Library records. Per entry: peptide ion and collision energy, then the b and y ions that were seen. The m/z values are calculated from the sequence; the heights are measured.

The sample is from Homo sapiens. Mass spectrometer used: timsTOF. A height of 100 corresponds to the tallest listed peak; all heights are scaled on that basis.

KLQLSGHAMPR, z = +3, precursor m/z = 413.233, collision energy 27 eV
272.17 31 y2
306.16 23 y5^2
370.24 10 b3
378.18 28 y7^2
382.72 26 b7^2
403.21 34 y3
418.24 10 b8^2
434.73 28 y8^2
474.25 100 y4
483.33 13 b4
498.76 14 y9^2
555.30 29 y10^2
570.36 8 b5
611.31 22 y5
627.38 14 b6
668.33 20 y6
755.36 41 y7
764.44 23 b7
868.45 14 y8
996.50 13 y9

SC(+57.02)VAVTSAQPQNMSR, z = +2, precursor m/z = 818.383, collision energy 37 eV
418.18 36 b4
507.23 59 y4
517.24 100 b5
732.35 29 y6
860.40 12 y7
904.42 17 b9
931.44 72 y8
1001.47 27 b10
1018.47 19 y9
1119.52 30 y10
1218.59 21 y11
1289.63 24 y12

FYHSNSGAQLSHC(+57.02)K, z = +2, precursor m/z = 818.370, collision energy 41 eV
307.14 59 y2
311.14 30 b2
444.20 89 y3
448.20 100 b3
531.23 72 y4
535.23 85 b4
644.32 43 y5
649.27 53 b5
736.30 56 b6
772.38 36 y6
793.33 50 b7
843.41 59 y7
864.36 61 b8
900.44 32 y8
987.47 21 y9
992.42 22 b9
1101.51 49 y10
1105.51 36 b10
1188.54 68 y11
1192.54 47 b11
1325.60 49 y12
1329.60 35 b12
1489.63 43 b13

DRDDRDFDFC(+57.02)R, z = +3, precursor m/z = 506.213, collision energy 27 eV
335.15 43 y2
387.16 57 b3
482.22 38 y3
518.21 100 b8^2
565.74 43 y8^2
597.24 32 y4
623.25 39 y9^2
744.31 28 y5